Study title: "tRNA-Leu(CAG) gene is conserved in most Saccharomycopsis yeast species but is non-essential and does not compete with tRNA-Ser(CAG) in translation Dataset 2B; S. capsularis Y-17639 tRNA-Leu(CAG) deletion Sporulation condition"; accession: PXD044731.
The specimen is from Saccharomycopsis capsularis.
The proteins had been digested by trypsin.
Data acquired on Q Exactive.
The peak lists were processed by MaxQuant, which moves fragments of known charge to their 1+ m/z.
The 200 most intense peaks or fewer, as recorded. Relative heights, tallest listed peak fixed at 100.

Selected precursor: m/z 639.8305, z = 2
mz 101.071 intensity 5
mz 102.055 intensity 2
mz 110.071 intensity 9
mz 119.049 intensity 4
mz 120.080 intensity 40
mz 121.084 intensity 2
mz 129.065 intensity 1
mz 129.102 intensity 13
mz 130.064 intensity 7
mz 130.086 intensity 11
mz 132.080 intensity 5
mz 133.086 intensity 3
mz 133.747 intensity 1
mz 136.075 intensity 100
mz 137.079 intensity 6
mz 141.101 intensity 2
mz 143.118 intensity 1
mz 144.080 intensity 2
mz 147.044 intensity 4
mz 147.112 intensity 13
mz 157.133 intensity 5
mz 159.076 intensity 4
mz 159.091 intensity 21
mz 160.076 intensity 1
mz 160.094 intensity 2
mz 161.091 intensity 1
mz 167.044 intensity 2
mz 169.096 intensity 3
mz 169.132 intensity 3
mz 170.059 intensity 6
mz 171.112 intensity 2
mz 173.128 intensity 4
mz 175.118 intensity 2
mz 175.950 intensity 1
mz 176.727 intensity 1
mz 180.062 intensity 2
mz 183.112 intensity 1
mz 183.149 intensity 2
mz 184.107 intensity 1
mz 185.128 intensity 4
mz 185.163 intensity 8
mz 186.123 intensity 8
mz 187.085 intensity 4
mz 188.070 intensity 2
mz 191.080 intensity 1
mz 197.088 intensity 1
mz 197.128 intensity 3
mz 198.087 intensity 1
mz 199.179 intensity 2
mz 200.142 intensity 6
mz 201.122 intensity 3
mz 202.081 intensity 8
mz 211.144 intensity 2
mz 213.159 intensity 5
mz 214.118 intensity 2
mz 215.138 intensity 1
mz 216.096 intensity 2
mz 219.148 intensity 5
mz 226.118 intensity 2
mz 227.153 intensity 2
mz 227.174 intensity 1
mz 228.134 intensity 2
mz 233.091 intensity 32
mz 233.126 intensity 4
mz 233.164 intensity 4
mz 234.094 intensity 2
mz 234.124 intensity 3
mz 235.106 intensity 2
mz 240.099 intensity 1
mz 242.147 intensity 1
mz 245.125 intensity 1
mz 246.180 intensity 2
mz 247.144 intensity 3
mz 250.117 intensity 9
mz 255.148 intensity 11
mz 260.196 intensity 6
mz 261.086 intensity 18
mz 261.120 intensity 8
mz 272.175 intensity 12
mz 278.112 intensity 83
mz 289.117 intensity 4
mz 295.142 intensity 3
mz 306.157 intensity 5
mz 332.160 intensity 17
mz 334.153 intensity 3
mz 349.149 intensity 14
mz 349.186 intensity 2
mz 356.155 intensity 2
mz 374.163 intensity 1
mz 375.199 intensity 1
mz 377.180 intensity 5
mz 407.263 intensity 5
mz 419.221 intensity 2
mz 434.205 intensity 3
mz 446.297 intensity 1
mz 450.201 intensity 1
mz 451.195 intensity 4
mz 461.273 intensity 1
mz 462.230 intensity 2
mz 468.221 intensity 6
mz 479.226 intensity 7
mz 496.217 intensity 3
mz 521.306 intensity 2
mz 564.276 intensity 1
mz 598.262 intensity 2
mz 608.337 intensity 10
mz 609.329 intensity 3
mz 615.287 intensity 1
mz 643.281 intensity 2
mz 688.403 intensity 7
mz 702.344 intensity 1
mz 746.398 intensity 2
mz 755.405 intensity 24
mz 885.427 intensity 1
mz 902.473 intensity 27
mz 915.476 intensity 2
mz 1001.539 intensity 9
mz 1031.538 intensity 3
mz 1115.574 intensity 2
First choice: YNVFFSNFLK (confidence 0.99)
Mods: none
Theoretical neutral mass: 1277.6445 Da
Backbone bonds with an ion: 9 of 9
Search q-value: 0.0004
Protein match: Vps45 protein (DASC09_029930, A0AAV5QNC9)
Residues whose order the peaks leave open: none
Peak assignments: 147.11 y1, 260.20 y2, 407.26 y3, 521.31 y4, 608.34 y5, 755.41 y6, 902.47 y7, 1001.54 y8, 1115.57 y9, 278.11 b2, 377.18 b3, 129.10 y1-18, 130.09 y1-17, 261.09 b2-17, 250.12 a2, 349.19 a3, 186.12 int(NV-28), 202.08 int(SN), 214.12 int(NV), 219.15 int(VF-28), 235.11 int(FS), 247.14 int(VF), 295.14 int(FF), 349.15 int(FSN), 375.20 int(NFL), 462.23 int(SNFL), 496.22 int(FFSN), 120.08 imm F, 136.08 imm Y, 121.08 imm F 13C, 137.08 imm Y 13C